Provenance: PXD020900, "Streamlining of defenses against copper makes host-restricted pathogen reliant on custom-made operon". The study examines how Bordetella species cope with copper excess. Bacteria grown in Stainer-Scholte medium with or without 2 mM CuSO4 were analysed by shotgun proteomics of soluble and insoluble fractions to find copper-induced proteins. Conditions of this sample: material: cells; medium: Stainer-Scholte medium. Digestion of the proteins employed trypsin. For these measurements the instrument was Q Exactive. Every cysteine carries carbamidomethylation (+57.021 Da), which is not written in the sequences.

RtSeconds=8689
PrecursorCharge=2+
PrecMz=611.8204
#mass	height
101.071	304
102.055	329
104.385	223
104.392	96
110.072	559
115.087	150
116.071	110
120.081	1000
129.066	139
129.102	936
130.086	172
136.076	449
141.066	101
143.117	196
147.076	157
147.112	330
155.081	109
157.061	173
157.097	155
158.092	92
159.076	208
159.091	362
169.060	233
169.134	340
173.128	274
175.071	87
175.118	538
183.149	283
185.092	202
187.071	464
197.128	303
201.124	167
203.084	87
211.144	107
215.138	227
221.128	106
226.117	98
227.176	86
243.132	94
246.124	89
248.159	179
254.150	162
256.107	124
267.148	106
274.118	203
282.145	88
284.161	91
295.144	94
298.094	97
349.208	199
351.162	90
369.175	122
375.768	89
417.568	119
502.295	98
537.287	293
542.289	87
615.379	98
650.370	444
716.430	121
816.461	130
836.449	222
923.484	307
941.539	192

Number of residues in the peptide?
Its length is 11 residues.

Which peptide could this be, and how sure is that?
EGISWLSTTTK
Reliability: 0.99

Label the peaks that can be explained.
y1-H2O	129.10
b2	187.07
y6	650.37
immonium W	159.09
y1	147.11
a1	102.06
y8	923.48
y5	537.29
b2-H2O	169.06
y7	836.45
a2	159.08
y3	349.21
y2	248.16
y1-NH3	130.09
b4-H2O	369.18
b3-H2O	282.15
Likely interfering peptide: SSSPVFFVSQHCHPQTLEVVR, 4+, precursor 611.06. Ions: b2 175.07, y1 175.12, y4 502.30, y5 615.38, y6 716.43, y8 941.54